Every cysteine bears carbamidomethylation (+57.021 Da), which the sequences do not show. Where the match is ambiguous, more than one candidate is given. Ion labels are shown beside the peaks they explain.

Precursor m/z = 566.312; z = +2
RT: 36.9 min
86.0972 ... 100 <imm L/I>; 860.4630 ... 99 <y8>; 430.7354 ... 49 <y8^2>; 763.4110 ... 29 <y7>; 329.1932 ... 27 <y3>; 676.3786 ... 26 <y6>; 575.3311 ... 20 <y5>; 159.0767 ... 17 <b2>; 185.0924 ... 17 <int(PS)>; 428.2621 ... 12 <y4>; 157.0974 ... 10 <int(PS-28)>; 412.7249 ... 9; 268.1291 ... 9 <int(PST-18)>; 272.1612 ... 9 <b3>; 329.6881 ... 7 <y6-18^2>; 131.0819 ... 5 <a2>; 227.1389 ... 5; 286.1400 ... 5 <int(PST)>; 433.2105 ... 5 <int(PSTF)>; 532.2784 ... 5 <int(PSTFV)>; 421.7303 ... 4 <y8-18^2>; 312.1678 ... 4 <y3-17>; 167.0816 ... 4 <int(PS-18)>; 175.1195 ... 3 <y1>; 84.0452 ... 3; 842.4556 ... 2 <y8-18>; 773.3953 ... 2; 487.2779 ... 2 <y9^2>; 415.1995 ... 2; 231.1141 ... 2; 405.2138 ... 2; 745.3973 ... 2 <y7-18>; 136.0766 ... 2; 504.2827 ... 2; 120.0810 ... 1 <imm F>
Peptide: SAIPSTFVPGR (near certain, 99%)
PTMs: none
Calculated monoisotopic mass: 1130.6084 Da
Backbone bonds with an ion: 8 of 10
Species: Photorhabdus laumondii
Measured neutral mass: 1130.609 Da
Order taken from the database: S1-A2, P9-G10

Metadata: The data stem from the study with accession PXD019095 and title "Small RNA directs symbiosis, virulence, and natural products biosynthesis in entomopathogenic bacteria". Organism(s): Photorhabdus laumondii. The digesting enzyme was trypsin. MS used: Q Exactive.